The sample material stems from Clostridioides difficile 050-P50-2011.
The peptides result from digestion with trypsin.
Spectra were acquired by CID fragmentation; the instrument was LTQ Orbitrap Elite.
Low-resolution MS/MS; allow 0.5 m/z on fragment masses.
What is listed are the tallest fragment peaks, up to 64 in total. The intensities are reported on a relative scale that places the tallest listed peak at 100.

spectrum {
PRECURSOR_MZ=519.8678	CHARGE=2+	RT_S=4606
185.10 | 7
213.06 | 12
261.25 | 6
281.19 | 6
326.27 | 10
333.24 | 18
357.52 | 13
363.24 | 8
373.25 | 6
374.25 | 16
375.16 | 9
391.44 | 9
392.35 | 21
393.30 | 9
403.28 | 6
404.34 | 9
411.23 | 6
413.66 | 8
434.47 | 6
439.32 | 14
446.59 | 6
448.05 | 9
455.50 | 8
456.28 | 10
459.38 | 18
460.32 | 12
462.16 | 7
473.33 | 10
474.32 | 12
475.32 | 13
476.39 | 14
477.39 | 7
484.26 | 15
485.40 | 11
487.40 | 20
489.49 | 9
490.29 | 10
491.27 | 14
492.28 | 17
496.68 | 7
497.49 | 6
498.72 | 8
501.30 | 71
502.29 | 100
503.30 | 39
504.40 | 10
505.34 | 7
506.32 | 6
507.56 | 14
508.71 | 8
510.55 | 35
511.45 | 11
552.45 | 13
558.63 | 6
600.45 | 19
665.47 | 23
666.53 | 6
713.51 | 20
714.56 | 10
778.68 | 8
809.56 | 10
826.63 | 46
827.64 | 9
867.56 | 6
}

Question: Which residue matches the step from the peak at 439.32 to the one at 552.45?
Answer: gap=113.13; residue=leucine or isoleucine (L/I); residue mass=113.08

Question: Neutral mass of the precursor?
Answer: Using (m/z − 1.00728) × 2, the mass is 1037.721 Da.

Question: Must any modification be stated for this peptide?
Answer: No modification to report.

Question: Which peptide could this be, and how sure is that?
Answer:
- VLILLLLNK	99%

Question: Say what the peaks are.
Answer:
185.10  a2
213.06  b2
261.25  y2
326.27  b3
374.25  y3
439.32  b4
487.40  y4
510.55  p-18^2
552.45  b5
600.45  y5
665.47  b6
666.53  b6 13C
713.51  y6
714.56  y6 13C
778.68  b7
809.56  y7-17
826.63  y7
827.64  y7 13C

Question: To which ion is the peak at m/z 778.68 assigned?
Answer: The identity of the m/z 778.68 peak is b7: the first 7 residues (VLILLLL), charge 1+.